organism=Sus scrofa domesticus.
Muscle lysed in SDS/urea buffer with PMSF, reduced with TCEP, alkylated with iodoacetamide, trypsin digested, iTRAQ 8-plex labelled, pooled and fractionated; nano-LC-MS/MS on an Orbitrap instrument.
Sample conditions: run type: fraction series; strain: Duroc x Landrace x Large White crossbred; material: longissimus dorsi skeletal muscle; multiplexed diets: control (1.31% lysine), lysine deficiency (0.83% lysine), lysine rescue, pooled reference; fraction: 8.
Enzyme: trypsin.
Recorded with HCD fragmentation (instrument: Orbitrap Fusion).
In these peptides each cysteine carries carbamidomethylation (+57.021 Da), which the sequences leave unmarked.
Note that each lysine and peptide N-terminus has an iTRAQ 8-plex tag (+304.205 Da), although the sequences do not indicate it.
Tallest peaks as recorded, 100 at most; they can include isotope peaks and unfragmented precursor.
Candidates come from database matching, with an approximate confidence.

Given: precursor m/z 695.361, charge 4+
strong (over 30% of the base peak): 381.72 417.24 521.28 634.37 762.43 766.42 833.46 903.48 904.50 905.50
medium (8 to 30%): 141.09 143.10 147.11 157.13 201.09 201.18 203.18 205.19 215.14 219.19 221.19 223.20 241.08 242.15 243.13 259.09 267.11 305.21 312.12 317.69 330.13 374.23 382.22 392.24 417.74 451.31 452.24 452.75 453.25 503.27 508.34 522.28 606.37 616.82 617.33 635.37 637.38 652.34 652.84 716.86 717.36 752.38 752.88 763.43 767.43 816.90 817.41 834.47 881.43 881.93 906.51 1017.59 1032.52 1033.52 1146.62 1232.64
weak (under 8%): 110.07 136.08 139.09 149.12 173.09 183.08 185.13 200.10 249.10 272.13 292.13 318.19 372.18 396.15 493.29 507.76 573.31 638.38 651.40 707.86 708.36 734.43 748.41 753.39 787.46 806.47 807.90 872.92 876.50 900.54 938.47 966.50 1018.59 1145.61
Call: SEIQAALEEAEASLEHEEGK
Match confidence: toss-up
Competing matches: SELQAALEEAEASLEHEEGK, toss-up
Observed mass: 2777.415 Da
Annotation (first sequence): 110.07 -> imm. H; 157.13 -> internal-AL-CO; 173.09 -> internal-EA-CO; 183.08 -> internal-EA-H2O; 185.13 -> internal-AL; 200.10 -> internal-QA; 201.09 -> internal-EA; 215.14 -> internal-EI-CO; 241.08 -> internal-EE-H2O; 242.15 -> internal-IQ; 243.13 -> internal-EI; 249.10 -> internal-EH-H2O; 259.09 -> internal-EE; 267.11 -> internal-EH; 272.13 -> internal-AEA; 312.12 -> internal-EEA-H2O; 330.13 -> internal-EEA; 372.18 -> internal-LEE; 392.24 -> b1; 396.15 -> internal-EHE; 451.31 -> y1; 452.24 -> y5 2+; 493.29 -> a2; 503.27 -> b2-H2O; 507.76 -> y6-H2O 2+; 508.34 -> y2; 521.28 -> b2; 522.28 -> b2 M+1; 573.31 -> y7 2+; 606.37 -> a3; 616.82 -> y8 2+; 617.33 -> y8 2+ M+1; 634.37 -> b3; 635.37 -> b3 M+1; 637.38 -> y3; 638.38 -> y3 M+1; 652.34 -> y9 2+; 652.84 -> y9 2+ M+1; 707.86 -> y10-H2O 2+; 708.36 -> y10-H2O 2+ M+1; 716.86 -> y10 2+; 717.36 -> y10 2+ M+1; 734.43 -> a4; 748.41 -> y4-H2O; 752.38 -> y11 2+; 752.88 -> y11 2+ M+1; 753.39 -> y11 2+ M+2; 762.43 -> b4; 763.43 -> b4 M+1; 766.42 -> y4; 767.43 -> y4 M+1; 807.90 -> y12-H2O 2+; 816.90 -> y12 2+; 817.41 -> y12 2+ M+1; 833.46 -> b5; 834.47 -> b5 M+1; 872.92 -> y13-NH3 2+; 876.50 -> a6; 881.43 -> y13 2+; 881.93 -> y13 2+ M+1; 903.48 -> y5; 904.50 -> b6; 905.50 -> b6 M+1; 906.51 -> b6 M+2; 1017.59 -> b7; 1018.59 -> b7 M+1; 1032.52 -> y6; 1033.52 -> y6 M+1; 1145.61 -> y7; 1146.62 -> b8; 1232.64 -> y8